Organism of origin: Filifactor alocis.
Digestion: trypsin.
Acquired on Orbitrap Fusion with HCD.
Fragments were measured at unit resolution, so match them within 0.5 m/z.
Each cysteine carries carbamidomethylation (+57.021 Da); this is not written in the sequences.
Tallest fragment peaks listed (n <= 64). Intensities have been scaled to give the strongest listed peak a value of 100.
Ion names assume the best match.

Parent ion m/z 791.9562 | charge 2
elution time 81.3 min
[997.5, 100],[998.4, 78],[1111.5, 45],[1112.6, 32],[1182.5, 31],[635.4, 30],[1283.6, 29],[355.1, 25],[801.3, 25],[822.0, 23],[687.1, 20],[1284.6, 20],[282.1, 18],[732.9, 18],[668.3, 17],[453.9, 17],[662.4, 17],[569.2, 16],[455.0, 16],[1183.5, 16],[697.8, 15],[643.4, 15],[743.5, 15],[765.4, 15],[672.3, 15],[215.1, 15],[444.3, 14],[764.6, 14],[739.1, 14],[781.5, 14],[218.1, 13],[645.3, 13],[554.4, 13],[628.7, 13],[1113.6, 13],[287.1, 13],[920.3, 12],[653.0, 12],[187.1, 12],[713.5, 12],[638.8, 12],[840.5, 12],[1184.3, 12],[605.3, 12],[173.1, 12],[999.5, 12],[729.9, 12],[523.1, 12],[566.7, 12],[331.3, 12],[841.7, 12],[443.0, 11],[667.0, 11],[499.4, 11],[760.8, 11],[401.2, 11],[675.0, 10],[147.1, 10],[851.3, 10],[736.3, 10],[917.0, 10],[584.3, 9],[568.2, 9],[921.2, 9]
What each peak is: y9 = 997.5 | y9 isotope = 998.4 | y10 = 1111.5 | y10 isotope = 1112.6 | y11 = 1182.5 | y12 = 1283.6 | y7 = 801.3 | y12 isotope = 1284.6 | b3-H2O = 282.1 | b6-NH3 = 569.2 | y11 isotope = 1183.5 | y6 = 672.3 | y2 = 218.1 | b2 = 187.1 | y3 = 331.3 | y9^2 = 499.4 | b4 or y7^2 = 401.2 | y1 = 147.1 | b6-H2O = 568.2
Possible peptides:
#1 VSLTANPVEEVIIAK | 99%
Chemical formula: C71H123N17O23
Theoretical neutral mass: 1581.8978 Da
Share of listed intensity explained: 44%
Bonds covered: 10 of 14
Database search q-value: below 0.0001
Protein: 4-hydroxy-3-methylbut-2-en-1-yl diphosphate synthase (flavodoxin) (ispG, D6GRA8)
Position in protein: 232-246
Protein's organism: Filifactor alocis
Measured neutral mass: 1581.898 Da
Residues the ladder does not order: V1-S2, P7-V8, E10-I12